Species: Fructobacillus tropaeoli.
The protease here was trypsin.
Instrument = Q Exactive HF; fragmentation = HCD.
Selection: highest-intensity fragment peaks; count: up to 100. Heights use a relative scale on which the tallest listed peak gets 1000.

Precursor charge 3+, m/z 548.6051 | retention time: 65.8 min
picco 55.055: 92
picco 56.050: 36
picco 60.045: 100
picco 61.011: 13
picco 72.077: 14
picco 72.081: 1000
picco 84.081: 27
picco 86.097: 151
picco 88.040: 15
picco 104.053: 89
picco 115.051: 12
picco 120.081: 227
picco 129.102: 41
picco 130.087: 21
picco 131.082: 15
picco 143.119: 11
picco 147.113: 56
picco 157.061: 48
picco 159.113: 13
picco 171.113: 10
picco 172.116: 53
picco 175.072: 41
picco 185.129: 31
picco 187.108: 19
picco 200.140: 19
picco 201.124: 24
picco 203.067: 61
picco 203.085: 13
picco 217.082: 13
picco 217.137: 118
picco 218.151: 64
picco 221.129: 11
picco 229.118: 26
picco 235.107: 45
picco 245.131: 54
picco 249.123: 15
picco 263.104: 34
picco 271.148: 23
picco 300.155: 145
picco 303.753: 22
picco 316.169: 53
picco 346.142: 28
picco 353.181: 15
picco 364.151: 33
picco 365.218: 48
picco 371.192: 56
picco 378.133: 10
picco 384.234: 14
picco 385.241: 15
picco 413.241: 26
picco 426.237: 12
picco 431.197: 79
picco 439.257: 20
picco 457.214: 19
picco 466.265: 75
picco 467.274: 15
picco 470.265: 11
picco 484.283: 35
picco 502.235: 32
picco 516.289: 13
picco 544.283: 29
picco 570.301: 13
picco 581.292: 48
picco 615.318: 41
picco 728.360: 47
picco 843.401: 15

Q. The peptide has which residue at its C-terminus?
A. That is lysine (K).

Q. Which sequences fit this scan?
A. MLADLAVSDFDTFAK (confident)

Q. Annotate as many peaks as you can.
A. 60.045: Imm-S; 72.081: Imm-V; 84.081: Imm-K-NH3; 86.097: Imm-L/I; 88.040: Imm-D; 104.053: Imm-M; 120.081: Imm-F; 129.102: y1-H2O; 130.087: y1-NH3; 143.119: internal-AV-CO; 147.113: y1; 159.113: internal-VS-CO; 171.113: internal-AV; 175.072: internal-SD-CO; 185.129: internal-LA; 187.108: internal-VS; 200.140: y2-H2O; 201.124: y2-NH3; 203.067: internal-SD; 217.082: internal-DT; 217.137: a2; 218.151: y2; 221.129: internal-TF-CO; 229.118: internal-DL; 235.107: internal-DF-CO; 245.131: b2; 249.123: internal-TF; 263.104: internal-DF; 300.155: internal-LAD; 316.169: b3; 346.142: internal-FDT-H2O; 364.151: internal-FDT; 365.218: y3; 371.192: internal-ADLA; 413.241: internal-LADL; 431.197: b4; 466.265: y4; 544.283: b5; 581.292: y5; 615.318: b6; 728.360: y6

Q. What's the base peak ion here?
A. The ion Imm-V accounts for m/z 72.081: the immonium ion of valine.